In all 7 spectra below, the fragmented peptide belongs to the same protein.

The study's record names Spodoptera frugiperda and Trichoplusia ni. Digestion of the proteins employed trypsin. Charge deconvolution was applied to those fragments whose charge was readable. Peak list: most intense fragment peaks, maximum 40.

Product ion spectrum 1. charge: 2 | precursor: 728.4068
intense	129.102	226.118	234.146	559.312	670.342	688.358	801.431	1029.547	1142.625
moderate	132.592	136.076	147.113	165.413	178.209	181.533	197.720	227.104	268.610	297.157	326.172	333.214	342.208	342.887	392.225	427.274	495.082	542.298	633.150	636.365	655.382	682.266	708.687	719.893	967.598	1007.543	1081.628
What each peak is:
m/z 129.102: y1-H2O
m/z 147.113: y1
m/z 227.104: int(EP)
m/z 234.146: y2
m/z 297.157: b3-NH3
m/z 326.172: int(PEV)
m/z 333.214: y3
m/z 392.225: y7-H2O++
m/z 427.274: b4
m/z 542.298: b5
m/z 559.312: y5
m/z 655.382: b6
m/z 670.342: y6-H2O
m/z 688.358: y6
m/z 719.893: prec-NH3++
m/z 801.431: y7
m/z 1029.547: y9
m/z 1142.625: y10
Interpretation: ANKLDLIEPEVSK
Assignment confidence: confident, 99%

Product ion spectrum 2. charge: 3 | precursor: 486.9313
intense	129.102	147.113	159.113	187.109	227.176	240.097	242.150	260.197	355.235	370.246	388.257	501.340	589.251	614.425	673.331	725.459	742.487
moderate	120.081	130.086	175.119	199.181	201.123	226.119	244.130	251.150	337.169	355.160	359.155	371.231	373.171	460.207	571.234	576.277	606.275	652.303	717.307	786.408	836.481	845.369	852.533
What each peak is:
m/z 129.102: y1-H2O
m/z 130.086: y1-NH3
m/z 147.113: y1
m/z 199.181: int(LL-CO)
m/z 226.119: b2-H2O
m/z 227.176: int(LL)
m/z 242.150: int(QL)
m/z 244.130: b2
m/z 260.197: y2
m/z 355.160: b3-H2O
m/z 355.235: int(QLL)
m/z 359.155: b6++
m/z 370.246: y3-H2O
m/z 371.231: y3-NH3
m/z 373.171: b3
m/z 388.257: y3
m/z 460.207: b4
m/z 501.340: y4
m/z 571.234: b5-H2O
m/z 589.251: b5
m/z 614.425: y5
m/z 717.307: b6
m/z 725.459: y6-NH3
m/z 742.487: y6
m/z 845.369: b7
Interpretation: DKESEQQLLQLK
Assignment confidence: confident, 99%

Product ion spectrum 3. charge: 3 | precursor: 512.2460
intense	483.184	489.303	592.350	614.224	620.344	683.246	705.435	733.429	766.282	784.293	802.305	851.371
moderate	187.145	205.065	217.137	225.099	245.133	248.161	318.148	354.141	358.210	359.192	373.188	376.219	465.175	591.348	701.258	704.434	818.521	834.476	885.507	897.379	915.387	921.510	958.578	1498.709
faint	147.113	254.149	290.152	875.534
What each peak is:
m/z 147.113: y1
m/z 217.137: int(IM-CO)
m/z 225.099: b2
m/z 245.133: int(IM)
m/z 248.161: y2
m/z 354.141: b3
m/z 358.210: y3-H2O
m/z 359.192: y3-NH3
m/z 373.188: int(MLQ)
m/z 376.219: y3
m/z 465.175: b4-H2O
m/z 483.184: b4
m/z 489.303: y4
m/z 614.224: b5
m/z 620.344: y5
m/z 683.246: b6-H2O
m/z 701.258: b6
m/z 733.429: y6
m/z 784.293: b7-H2O
m/z 802.305: b7
m/z 834.476: y7
m/z 897.379: b8-H2O
m/z 915.387: b8
m/z 921.510: y8
Interpretation: HSEEMSTIMLQTK
Assignment confidence: confident, 99%

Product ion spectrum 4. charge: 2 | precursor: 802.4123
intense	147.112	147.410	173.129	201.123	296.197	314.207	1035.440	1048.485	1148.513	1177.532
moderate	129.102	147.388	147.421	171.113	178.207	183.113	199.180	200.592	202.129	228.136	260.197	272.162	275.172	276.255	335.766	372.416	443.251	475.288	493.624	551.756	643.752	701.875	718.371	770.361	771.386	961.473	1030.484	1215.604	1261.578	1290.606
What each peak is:
m/z 129.102: y1-H2O
m/z 147.112: y1
m/z 173.129: a2
m/z 183.113: b2-H2O
m/z 201.123: b2
m/z 202.129: b2 iso1
m/z 275.172: y2
m/z 296.197: b3-H2O
m/z 314.207: b3
m/z 443.251: int(SLLE)
m/z 475.288: y4
m/z 718.371: y6
m/z 1030.484: y9-H2O
m/z 1048.485: y9
m/z 1177.532: y10
m/z 1290.606: y11
Interpretation: ISLLESENENSIQK
Assignment confidence: confident, 99%

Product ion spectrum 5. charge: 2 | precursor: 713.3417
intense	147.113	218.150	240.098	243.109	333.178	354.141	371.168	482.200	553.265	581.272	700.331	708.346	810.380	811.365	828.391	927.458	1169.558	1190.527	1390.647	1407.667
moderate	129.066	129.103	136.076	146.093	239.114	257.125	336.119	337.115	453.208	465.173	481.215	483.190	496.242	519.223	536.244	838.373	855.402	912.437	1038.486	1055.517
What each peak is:
m/z 129.103: y1-H2O
m/z 136.076: imm(Y)
m/z 147.113: y1
m/z 218.150: y2
m/z 239.114: b2-H2O
m/z 240.098: b2-NH3
m/z 243.109: int(QN)
m/z 257.125: b2
m/z 333.178: y3
m/z 336.119: int(GYD)
m/z 354.141: b3-NH3
m/z 371.168: b3
m/z 481.215: b4-H2O
m/z 482.200: b4-NH3
m/z 483.190: int(FGYD)
m/z 496.242: y4
m/z 553.265: y5
m/z 581.272: b5-NH3
m/z 700.331: y6
m/z 708.346: b6-H2O
m/z 810.380: y7-H2O
m/z 811.365: y7-NH3
m/z 828.391: y7
m/z 912.437: b8-H2O
m/z 927.458: y8
m/z 1038.486: y9-NH3
m/z 1055.517: y9
m/z 1169.558: y10
m/z 1190.527: b10-H2O
Interpretation: QQNQVQFGYDAK
Assignment confidence: confident, 99%

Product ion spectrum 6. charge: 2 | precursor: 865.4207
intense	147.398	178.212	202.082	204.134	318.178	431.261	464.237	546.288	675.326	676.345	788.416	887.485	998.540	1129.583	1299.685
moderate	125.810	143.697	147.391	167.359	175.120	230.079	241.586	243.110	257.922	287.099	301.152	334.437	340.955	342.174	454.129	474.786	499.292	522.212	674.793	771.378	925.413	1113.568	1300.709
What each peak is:
m/z 202.082: b2
m/z 204.134: y2
m/z 230.079: int(ND)
m/z 243.110: int(NQ)
m/z 287.099: int(NDG)
m/z 301.152: y3-NH3
m/z 318.178: y3
m/z 342.174: int(NQV)
m/z 431.261: y4
m/z 546.288: y5
m/z 675.326: y6
m/z 788.416: y7
m/z 887.485: y8
m/z 1129.583: y10
m/z 1299.685: y12
Interpretation: SNNDGLNQVIEDLNGK
Assignment confidence: confident, 99%

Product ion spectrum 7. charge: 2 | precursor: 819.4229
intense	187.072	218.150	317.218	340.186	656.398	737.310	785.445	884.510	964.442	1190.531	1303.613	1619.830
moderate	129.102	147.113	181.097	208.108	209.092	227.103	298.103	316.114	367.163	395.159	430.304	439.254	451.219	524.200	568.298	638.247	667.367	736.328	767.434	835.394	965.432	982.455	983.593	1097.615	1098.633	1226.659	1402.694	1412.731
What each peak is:
m/z 129.102: y1-H2O
m/z 147.113: y1
m/z 187.072: int(GE)
m/z 208.108: b2-H2O
m/z 209.092: b2-NH3
m/z 218.150: y2
m/z 227.103: int(EP)
m/z 298.103: int(GEE-H2O)
m/z 316.114: int(GEE)
m/z 317.218: y3
m/z 340.186: int(PEI)
m/z 395.159: b4-NH3
m/z 430.304: y4
m/z 439.254: int(PEIV)
m/z 524.200: b5-NH3
m/z 638.247: b6-NH3
m/z 656.398: y6
m/z 736.328: b7-H2O
m/z 737.310: b7-NH3
m/z 767.434: y7-H2O
m/z 785.445: y7
m/z 835.394: b8-H2O
m/z 884.510: y8
m/z 964.442: b9-H2O
m/z 965.432: b9-NH3
m/z 982.455: b9
m/z 1097.615: y10
m/z 1190.531: b11-H2O
m/z 1226.659: y11
m/z 1303.613: b12-H2O
m/z 1402.694: b13-H2O
m/z 1412.731: y13
Interpretation: QPGEENVVEPEIVAK
Assignment confidence: confident, 99%

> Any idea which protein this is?
Protein lava lamp-like (LOC113508037, A0A7E5X0V2, Trichoplusia ni).